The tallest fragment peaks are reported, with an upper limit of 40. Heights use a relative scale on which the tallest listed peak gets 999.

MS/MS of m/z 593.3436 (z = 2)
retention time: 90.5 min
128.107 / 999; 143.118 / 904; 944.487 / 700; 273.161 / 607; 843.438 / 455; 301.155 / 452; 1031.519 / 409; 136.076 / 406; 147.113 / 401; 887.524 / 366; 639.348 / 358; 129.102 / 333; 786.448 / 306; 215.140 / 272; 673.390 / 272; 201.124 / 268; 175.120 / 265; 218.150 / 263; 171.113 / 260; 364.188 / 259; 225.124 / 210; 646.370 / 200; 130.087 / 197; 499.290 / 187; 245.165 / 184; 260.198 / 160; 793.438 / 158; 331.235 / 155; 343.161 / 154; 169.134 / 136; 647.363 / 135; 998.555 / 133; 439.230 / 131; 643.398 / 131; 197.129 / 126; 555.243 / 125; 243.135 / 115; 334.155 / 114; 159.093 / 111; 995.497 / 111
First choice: GLQTLNDLLAK
Match probability: 99%
Other candidates: nothing close
PTMs: none; Chemical formula: C52H92N14O17; Matched intensity: 34%; Bond coverage: 6 of 10; Order not fixed by the main ion series: G1-L2, T4-L5, N6-L8
Ions assigned: y1-H2O+ at 129.102, y1-NH3+ at 130.087, a2+ at 143.118, y1+ at 147.113, b2+ at 171.113, y2-NH3+ at 201.124, y2+ at 218.150, y3+ at 331.235, int. LND at 343.161, y9-H2O++ at 499.290, y6+ at 673.390, y8+ at 887.524, y9-NH3+ at 998.555

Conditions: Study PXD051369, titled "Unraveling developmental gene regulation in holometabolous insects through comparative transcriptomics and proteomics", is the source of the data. Organism: Bombyx mori. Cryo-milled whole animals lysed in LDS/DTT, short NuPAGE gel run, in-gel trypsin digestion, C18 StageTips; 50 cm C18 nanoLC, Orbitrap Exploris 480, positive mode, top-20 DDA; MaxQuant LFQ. Recorded for this sample: material: whole animal; time: pupa, day 3 post-pupation; stage: pupa. Protease: trypsin. Acquisition: HCD on Orbitrap Exploris 480.